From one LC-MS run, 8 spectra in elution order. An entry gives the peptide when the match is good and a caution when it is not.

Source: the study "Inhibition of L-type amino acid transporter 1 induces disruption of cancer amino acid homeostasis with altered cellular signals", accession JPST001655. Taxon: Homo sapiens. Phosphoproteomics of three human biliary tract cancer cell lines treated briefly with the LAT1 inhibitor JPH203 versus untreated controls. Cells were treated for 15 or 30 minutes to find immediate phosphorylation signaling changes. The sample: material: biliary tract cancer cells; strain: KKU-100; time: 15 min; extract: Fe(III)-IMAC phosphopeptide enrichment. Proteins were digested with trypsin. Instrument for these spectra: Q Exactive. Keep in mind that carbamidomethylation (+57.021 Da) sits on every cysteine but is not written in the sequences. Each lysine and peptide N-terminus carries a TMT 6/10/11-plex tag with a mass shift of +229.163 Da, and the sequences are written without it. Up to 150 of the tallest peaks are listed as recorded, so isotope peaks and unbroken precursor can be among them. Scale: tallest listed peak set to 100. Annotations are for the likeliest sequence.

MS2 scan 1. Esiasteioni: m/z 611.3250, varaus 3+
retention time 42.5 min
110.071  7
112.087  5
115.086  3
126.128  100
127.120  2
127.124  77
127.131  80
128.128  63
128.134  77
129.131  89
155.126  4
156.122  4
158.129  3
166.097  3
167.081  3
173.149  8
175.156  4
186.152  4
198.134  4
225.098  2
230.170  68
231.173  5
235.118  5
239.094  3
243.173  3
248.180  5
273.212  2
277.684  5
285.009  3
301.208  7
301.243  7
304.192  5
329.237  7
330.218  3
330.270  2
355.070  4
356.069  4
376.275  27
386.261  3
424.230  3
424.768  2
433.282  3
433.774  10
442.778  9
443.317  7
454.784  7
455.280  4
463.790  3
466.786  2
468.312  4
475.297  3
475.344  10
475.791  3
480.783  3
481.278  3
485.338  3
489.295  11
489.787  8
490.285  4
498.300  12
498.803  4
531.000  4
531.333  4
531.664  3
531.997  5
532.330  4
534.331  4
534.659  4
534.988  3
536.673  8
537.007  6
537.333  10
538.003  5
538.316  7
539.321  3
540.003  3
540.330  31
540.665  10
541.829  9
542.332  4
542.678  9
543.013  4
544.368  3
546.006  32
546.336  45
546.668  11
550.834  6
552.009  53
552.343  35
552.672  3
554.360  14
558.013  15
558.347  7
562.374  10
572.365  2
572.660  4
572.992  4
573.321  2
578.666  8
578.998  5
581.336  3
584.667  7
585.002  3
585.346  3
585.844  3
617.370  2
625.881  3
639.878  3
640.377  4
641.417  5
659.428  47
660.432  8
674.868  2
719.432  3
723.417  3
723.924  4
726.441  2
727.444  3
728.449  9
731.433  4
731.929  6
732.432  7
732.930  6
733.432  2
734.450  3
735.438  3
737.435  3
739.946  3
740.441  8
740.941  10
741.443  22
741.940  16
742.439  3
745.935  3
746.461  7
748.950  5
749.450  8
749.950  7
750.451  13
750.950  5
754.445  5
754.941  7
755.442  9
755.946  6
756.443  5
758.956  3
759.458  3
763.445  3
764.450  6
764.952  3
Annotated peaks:
- imm R-17, 112.087
- reporter, 126.128
- reporter, 127.120
- reporter, 127.124
- reporter, 127.131
- reporter, 128.128
- reporter, 128.134
- reporter, 129.131
- cleaved tag, 230.170
- cleaved tag M+1, 231.173
- b2^2+, 243.173
- b3-98^2+, 277.684
- a1, 301.243
- b1, 329.237
- y4^2+, 330.218
- y1, 376.275
- y6-98^2+, 442.778
- b6-98^2+, 454.784
- b2-17, 468.312
- y2, 475.344
- b2, 485.338
- y8-98^2+, 541.829
- y8-98^2+ M+1, 542.332
- y3-18, 544.368
- b3-98, 554.360
- y3, 562.374
- parent-98^3+, 578.666
- parent-98^3+ M+1, 578.998
- y4-18, 641.417
- y4, 659.428
- y4 M+1, 660.432
- y5-98, 728.449
Shortlist:
  VRS(+79.97)PTRS(+79.97)PSVK [0.90]
  VRS(+79.97)PTRSPS(+79.97)VK [0.10]
These differ only in where the modification sits.
Mods: phosphorylation on S3 and phosphorylation on S7 | Calculated mass: 1830.9524 Da | Share of listed intensity explained: 50%

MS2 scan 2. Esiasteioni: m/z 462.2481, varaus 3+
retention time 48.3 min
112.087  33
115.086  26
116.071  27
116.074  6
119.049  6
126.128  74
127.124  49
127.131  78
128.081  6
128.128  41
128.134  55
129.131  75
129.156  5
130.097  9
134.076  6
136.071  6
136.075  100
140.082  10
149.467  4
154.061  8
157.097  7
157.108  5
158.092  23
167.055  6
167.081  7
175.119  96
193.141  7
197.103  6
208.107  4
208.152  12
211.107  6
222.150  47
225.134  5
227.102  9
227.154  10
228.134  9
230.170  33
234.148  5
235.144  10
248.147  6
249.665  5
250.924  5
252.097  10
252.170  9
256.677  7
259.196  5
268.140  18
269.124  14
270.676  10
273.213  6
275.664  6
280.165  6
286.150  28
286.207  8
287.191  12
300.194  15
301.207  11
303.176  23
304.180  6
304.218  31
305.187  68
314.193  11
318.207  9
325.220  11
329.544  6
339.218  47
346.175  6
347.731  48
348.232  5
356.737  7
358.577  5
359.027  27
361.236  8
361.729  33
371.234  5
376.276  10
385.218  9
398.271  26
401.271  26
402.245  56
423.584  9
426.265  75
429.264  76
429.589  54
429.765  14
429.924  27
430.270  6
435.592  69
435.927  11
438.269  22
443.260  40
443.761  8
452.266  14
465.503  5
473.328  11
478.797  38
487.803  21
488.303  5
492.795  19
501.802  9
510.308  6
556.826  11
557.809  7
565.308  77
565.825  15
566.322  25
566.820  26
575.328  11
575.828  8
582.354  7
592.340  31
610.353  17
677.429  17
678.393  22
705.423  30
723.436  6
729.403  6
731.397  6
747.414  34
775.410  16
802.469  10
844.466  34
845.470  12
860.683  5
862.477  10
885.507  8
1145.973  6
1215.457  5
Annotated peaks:
- imm R-17, 112.087
- reporter, 126.128
- reporter, 127.124
- reporter, 127.131
- reporter, 128.128
- reporter, 128.134
- reporter, 129.131
- imm Y, 136.075
- y1-18, 157.108
- y1-17, 158.092
- y1, 175.119
- b2^2+, 222.150
- internal VQ, 228.134
- cleaved tag, 230.170
- a1, 259.196
- b3^2+, 270.676
- y2-17, 286.150
- b1, 287.191
- y2, 303.176
- y2 M+1, 304.180
- b4-98^2+, 305.187
- b5-98^2+, 361.729
- y3-17, 385.218
- y3, 402.245
- b2-17, 426.265
- parent-98^3+, 429.589
- parent-98^3+ M+1, 429.924
- b6-98^2+, 443.260
- b6-98^2+ M+1, 443.761
- b7-98^2+, 492.795
- b8-98^2+, 556.826
- y4, 565.308
- y5, 678.393
- y6-98, 747.414
- y7-98, 844.466
- y7-98 M+1, 845.470
- b6-98, 885.507
Shortlist:
  GRPS(+79.97)LYVQR [0.99]
Mods: phosphorylation on S4 | Calculated mass: 1383.7227 Da | Share of listed intensity explained: 53%

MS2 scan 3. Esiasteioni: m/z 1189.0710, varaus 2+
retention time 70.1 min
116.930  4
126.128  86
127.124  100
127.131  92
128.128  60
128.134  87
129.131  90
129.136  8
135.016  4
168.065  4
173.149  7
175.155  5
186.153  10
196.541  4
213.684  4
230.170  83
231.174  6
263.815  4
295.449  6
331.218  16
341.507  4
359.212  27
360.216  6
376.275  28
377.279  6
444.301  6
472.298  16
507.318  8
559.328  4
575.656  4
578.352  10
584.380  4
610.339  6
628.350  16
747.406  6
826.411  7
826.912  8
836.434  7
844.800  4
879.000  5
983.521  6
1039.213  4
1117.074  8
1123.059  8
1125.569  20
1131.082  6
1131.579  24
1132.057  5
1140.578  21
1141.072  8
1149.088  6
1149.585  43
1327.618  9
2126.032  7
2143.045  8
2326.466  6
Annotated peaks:
- reporter, 126.128
- reporter, 127.124
- reporter, 127.131
- reporter, 128.128
- reporter, 128.134
- reporter, 129.131
- reporter, 129.136
- cleaved tag, 230.170
- cleaved tag M+1, 231.174
- a1, 331.218
- b1, 359.212
- b1 M+1, 360.216
- y1, 376.275
- y1 M+1, 377.279
- a2, 444.301
- b2, 472.298
- y2, 507.318
- b3, 559.328
- y3, 578.352
- b4-98, 628.350
- y12^2+, 826.411
- y12^2+ M+1, 826.912
- y5, 836.434
- y9, 1327.618
Shortlist:
  EISS(+79.97)PARPCSFEEAMK [0.99]
Mods: phosphorylation on S4 | Calculated mass: 2376.1261 Da | Share of listed intensity explained: 75%

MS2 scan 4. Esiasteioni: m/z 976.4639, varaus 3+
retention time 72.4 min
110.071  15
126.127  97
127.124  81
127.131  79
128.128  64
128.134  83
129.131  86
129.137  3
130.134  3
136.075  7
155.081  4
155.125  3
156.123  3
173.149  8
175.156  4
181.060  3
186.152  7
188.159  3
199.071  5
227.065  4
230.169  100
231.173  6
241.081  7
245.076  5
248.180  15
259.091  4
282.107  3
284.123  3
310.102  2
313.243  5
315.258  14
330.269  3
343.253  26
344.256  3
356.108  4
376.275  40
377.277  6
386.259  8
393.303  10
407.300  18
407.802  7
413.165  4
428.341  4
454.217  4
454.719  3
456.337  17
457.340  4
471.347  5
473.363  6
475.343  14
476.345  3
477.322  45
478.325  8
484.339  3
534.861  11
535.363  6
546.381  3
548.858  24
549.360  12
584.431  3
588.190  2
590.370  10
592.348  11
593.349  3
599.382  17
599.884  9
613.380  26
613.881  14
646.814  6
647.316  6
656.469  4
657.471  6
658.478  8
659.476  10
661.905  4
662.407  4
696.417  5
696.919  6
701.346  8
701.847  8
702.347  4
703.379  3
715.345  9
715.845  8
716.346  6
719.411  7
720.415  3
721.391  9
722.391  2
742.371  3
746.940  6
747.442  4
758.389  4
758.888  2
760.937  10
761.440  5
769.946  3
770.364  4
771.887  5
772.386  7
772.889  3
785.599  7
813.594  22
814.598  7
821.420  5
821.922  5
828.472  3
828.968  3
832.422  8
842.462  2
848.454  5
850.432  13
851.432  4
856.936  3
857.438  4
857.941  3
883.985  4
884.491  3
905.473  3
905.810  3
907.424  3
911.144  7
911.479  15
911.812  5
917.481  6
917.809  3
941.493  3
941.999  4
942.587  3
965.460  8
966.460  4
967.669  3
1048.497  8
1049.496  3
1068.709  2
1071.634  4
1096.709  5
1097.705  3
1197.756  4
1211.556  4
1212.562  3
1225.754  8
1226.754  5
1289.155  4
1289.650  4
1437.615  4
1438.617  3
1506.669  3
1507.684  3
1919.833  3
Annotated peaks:
- reporter, 126.127
- reporter, 127.124
- reporter, 127.131
- reporter, 128.128
- reporter, 128.134
- reporter, 129.131
- reporter, 129.137
- reporter, 130.134
- imm Y, 136.075
- internal PG, 155.081
- internal DE-18, 227.065
- cleaved tag, 230.169
- cleaved tag M+1, 231.173
- internal EE-18, 241.081
- internal DE, 245.076
- internal EE, 259.091
- internal PGE, 284.123
- a1, 315.258
- b1, 343.253
- b1 M+1, 344.256
- y1, 376.275
- y1 M+1, 377.277
- b3^2+, 407.300
- b3^2+ M+1, 407.802
- internal PGEE, 413.165
- a2, 428.341
- b2, 456.337
- b2 M+1, 457.340
- internal LK, 471.347
- y2, 477.322
- y2 M+1, 478.325
- b5^2+, 484.339
- b6^2+, 548.858
- b6^2+ M+1, 549.360
- y3, 592.348
- y3 M+1, 593.349
- b7^2+, 613.380
- b7^2+ M+1, 613.881
- b8^2+, 661.905
- b8^2+ M+1, 662.407
- b9-98^2+, 696.417
- b9-98^2+ M+1, 696.919
- y4-18, 703.379
- y4, 721.391
- y4 M+1, 722.391
- b10-98^2+, 760.937
- b10-98^2+ M+1, 761.440
- a3, 785.599
- b3, 813.594
- b3 M+1, 814.598
- y5-18, 832.422
- b11-98^2+, 842.462
- y5, 850.432
- y5 M+1, 851.432
- y6, 965.460
- y6 M+1, 966.460
- b5, 967.669
- y7-98, 1048.497
- y7-98 M+1, 1049.496
- a6, 1068.709
- b6, 1096.709
- b6 M+1, 1097.705
- a7, 1197.756
- y8-98, 1211.556
- y8-98 M+1, 1212.562
- b7, 1225.754
- b7 M+1, 1226.754
Shortlist:
  LLKPGEEPS(+79.97)EYT(+79.97)DEEDTK [0.98]
Mods: phosphorylation on S9 and phosphorylation on T12 | Calculated mass: 2926.3746 Da | Share of listed intensity explained: 71%

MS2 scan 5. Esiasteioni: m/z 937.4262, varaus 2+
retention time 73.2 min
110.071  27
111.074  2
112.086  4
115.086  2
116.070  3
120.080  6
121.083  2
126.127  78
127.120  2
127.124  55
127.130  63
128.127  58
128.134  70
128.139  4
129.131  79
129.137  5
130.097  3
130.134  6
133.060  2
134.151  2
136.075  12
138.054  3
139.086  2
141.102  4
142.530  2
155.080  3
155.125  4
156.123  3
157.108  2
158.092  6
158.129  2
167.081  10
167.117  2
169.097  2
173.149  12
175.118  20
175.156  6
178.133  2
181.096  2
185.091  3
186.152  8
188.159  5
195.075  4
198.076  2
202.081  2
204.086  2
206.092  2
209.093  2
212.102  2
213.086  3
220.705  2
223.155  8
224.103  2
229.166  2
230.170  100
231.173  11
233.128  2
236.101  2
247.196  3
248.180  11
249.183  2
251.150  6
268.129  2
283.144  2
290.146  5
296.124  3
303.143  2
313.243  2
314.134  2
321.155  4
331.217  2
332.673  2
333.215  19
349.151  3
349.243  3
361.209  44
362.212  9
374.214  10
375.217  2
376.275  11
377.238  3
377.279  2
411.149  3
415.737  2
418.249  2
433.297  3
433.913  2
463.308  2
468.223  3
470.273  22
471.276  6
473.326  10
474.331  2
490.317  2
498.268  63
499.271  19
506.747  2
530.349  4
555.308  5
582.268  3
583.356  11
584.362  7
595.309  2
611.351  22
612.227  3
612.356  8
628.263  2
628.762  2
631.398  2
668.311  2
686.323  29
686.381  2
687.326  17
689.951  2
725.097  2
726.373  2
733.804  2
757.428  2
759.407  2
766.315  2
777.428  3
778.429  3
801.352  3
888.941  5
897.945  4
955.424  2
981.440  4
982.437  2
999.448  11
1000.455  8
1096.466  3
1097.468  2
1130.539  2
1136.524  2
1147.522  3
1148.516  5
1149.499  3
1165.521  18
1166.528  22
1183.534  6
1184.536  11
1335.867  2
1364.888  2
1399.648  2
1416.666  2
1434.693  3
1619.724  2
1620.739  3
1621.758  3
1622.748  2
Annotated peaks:
- imm H, 110.071
- imm H M+1, 111.074
- imm R-17, 112.086
- imm F, 120.080
- reporter, 126.127
- reporter, 127.120
- reporter, 127.124
- reporter, 127.130
- reporter, 128.127
- reporter, 128.134
- reporter, 128.139
- reporter, 129.131
- reporter, 129.137
- reporter, 130.134
- imm Y, 136.075
- y1-18, 157.108
- y1-17, 158.092
- y1, 175.118
- internal SN, 202.081
- internal HL-28, 223.155
- cleaved tag, 230.170
- cleaved tag M+1, 231.173
- internal HL, 251.150
- internal PTD-18, 296.124
- internal PTD, 314.134
- y2-17, 321.155
- a1, 333.215
- internal SNF, 349.151
- b1, 361.209
- b1 M+1, 362.212
- y3-17, 468.223
- a2, 470.273
- a2 M+1, 471.276
- b2, 498.268
- b2 M+1, 499.271
- y4-17, 582.268
- a3, 583.356
- a3 M+1, 584.362
- b3, 611.351
- b3 M+1, 612.356
- y5-18, 668.311
- y5, 686.323
- y5 M+1, 687.326
- b5-98, 777.428
- b5-98 M+1, 778.429
- y6, 801.352
- y8-18, 981.440
- y8-18 M+1, 982.437
- y8, 999.448
- y8 M+1, 1000.455
- y10-98, 1165.521
- y10-98 M+1, 1166.528
Shortlist:
  MHLPS(+79.97)PTDSNFYR [0.99]
Mods: phosphorylation on S5 | Calculated mass: 1872.8433 Da | Share of listed intensity explained: 76%

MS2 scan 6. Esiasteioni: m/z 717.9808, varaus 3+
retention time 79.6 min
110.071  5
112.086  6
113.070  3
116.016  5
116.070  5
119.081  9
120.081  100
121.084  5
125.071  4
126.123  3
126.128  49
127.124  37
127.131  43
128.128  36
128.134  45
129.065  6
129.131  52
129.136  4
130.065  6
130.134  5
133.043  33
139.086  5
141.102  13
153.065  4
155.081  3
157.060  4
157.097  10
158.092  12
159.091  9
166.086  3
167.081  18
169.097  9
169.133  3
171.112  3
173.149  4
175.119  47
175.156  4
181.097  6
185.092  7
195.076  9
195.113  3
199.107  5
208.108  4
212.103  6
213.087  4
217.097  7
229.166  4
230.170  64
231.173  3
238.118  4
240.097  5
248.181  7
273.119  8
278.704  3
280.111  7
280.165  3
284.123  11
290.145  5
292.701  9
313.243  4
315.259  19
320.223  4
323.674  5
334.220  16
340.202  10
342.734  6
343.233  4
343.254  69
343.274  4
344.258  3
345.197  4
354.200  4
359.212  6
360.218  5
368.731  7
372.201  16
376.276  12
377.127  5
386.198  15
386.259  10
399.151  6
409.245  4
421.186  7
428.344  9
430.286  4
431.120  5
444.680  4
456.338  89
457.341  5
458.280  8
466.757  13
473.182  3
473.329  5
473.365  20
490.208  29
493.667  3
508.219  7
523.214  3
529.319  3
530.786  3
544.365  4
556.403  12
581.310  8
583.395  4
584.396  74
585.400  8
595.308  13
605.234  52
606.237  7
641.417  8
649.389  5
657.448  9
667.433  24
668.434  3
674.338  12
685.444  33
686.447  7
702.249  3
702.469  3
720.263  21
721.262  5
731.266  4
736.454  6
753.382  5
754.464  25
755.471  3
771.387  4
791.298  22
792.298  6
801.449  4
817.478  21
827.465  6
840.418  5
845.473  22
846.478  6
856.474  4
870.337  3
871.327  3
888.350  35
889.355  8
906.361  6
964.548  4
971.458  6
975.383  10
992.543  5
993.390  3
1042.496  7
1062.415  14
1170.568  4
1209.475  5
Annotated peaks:
- imm R-17, 112.086
- imm F, 120.081
- imm F M+1, 121.084
- reporter, 126.123
- reporter, 126.128
- reporter, 127.124
- reporter, 127.131
- reporter, 128.128
- reporter, 128.134
- reporter, 129.131
- reporter, 129.136
- reporter, 130.134
- imm C(cam), 133.043
- internal PA-28, 141.102
- internal SP-28, 157.097
- y1-17, 158.092
- internal SP-18, 167.081
- internal PA, 169.097
- y1, 175.119
- internal SP, 185.092
- cleaved tag, 230.170
- cleaved tag M+1, 231.173
- y2-17, 273.119
- internal PAD, 284.123
- y2, 290.145
- a1, 315.259
- b1, 343.254
- b1 M+1, 344.258
- internal PADD, 399.151
- y3, 421.186
- a2, 428.344
- y8-98^2+, 444.680
- b2, 456.338
- b2 M+1, 457.341
- y4-98, 490.208
- y8^2+, 493.667
- a3, 556.403
- b3, 584.396
- b3 M+1, 585.400
- y5-98, 605.234
- y5-98 M+1, 606.237
- a4, 657.448
- b4-18, 667.433
- b4-18 M+1, 668.434
- b4, 685.444
- b4 M+1, 686.447
- y6-98, 720.263
- y6-98 M+1, 721.262
- y7-98, 791.298
- y7-98 M+1, 792.298
- a5, 817.478
- b5-18, 827.465
- b5, 845.473
- b5 M+1, 846.478
- y8-98, 888.350
- y8-98 M+1, 889.355
- a6, 964.548
- y9-98, 975.383
- b6, 992.543
- y10-98, 1062.415
- y11-98, 1209.475
Shortlist:
  LLQTCFSSPADDS(+79.97)MDR [0.99]
Mods: phosphorylation on S13 | Calculated mass: 2150.9217 Da | Share of listed intensity explained: 71%

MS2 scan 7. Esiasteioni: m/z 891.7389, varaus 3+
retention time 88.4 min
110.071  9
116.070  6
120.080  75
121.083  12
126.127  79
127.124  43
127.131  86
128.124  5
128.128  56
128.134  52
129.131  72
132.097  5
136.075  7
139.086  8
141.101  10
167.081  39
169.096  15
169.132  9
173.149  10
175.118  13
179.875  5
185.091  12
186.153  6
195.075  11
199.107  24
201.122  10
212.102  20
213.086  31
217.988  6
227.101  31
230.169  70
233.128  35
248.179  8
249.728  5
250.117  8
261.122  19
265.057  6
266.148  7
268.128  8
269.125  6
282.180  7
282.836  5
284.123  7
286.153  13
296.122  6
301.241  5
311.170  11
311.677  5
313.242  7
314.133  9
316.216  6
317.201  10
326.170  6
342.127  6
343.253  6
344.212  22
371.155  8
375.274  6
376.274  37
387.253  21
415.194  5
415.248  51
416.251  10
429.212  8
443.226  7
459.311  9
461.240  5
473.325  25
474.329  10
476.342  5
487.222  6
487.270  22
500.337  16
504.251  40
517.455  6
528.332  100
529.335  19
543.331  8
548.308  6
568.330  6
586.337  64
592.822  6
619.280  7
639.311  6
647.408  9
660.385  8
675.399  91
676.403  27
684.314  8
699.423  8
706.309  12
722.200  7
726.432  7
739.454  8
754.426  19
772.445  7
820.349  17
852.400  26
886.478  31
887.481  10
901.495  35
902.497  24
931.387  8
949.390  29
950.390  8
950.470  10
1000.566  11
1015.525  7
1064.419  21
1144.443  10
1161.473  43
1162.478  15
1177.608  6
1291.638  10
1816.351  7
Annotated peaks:
- imm F, 120.080
- imm F M+1, 121.083
- reporter, 126.127
- reporter, 127.124
- reporter, 127.131
- reporter, 128.124
- reporter, 128.128
- reporter, 128.134
- reporter, 129.131
- y1, 175.118
- cleaved tag, 230.169
- internal TPD-18, 296.122
- internal TPD, 314.133
- a1, 316.216
- internal PEV, 326.170
- internal PDE, 342.127
- b1, 344.212
- a2, 387.253
- b2, 415.248
- b2 M+1, 416.251
- y4-17, 487.222
- a3, 500.337
- y4, 504.251
- b3, 528.332
- b3 M+1, 529.335
- y5, 619.280
- a4, 647.408
- b4, 675.399
- b4 M+1, 676.403
- y6, 706.309
- b5, 772.445
- y7, 820.349
- b6, 901.495
- b6 M+1, 902.497
- y8-18, 931.387
- y8, 949.390
- y8 M+1, 950.390
- b7, 1000.566
- y9, 1064.419
- y10-17, 1144.443
- y10, 1161.473
- y10 M+1, 1162.478
Shortlist:
  NALFPEVFS(+79.97)PTPDENSDQNSR [0.65]
  NALFPEVFSPT(+79.97)PDENSDQNSR [0.35]
These differ only in where the modification sits.

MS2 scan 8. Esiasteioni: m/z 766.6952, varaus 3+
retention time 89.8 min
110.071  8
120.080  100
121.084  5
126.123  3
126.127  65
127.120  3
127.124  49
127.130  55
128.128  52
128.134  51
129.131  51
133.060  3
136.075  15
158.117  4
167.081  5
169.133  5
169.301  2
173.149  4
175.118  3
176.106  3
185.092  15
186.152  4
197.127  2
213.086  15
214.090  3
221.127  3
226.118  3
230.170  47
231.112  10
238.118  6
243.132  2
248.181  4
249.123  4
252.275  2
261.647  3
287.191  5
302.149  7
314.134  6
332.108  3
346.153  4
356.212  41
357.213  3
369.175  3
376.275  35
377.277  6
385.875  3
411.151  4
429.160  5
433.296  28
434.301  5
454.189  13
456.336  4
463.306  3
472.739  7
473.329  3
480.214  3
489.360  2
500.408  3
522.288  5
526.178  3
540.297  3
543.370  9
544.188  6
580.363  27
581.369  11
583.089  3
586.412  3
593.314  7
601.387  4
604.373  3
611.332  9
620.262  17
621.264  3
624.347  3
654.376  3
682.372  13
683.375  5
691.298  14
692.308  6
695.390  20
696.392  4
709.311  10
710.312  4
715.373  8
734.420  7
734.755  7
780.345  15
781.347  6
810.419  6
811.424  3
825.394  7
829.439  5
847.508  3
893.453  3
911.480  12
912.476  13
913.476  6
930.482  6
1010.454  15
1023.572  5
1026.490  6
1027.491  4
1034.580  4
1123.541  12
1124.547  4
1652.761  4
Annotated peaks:
- imm F, 120.080
- imm F M+1, 121.084
- reporter, 126.123
- reporter, 126.127
- reporter, 127.120
- reporter, 127.124
- reporter, 127.130
- reporter, 128.128
- reporter, 128.134
- reporter, 129.131
- internal PS-18, 167.081
- internal PS, 185.092
- internal PD, 213.086
- internal PD M+1, 214.090
- internal FT-28, 221.127
- cleaved tag, 230.170
- internal FT-18, 231.112
- internal FT, 249.123
- b1, 287.191
- internal PDT, 314.134
- internal DTD, 332.108
- b2-98, 356.212
- b2-98 M+1, 357.213
- y1, 376.275
- y1 M+1, 377.277
- internal PDTD, 429.160
- y2, 433.296
- y2 M+1, 434.301
- b2, 454.189
- b4-98, 540.297
- internal PDTDD, 544.188
- y3, 580.363
- y3 M+1, 581.369
- b5-98, 611.332
- b4-18, 620.262
- b4-18 M+1, 621.264
- b6-98, 682.372
- b6-98 M+1, 683.375
- b5-18, 691.298
- y4, 695.390
- y4 M+1, 696.392
- b5, 709.311
- b5 M+1, 710.312
- b6, 780.345
- b6 M+1, 781.347
- y5, 810.419
- y5 M+1, 811.424
- b7-98, 829.439
- y6-18, 893.453
- b8-98, 930.482
- b8-18, 1010.454
- y7, 1026.490
- y7 M+1, 1027.491
- y8, 1123.541
- y8 M+1, 1124.547
Shortlist:
  GS(+79.97)PSAAFTFPDTDDFGK [0.99]
Mods: phosphorylation on S2 | Calculated mass: 2297.0659 Da | Share of listed intensity explained: 79%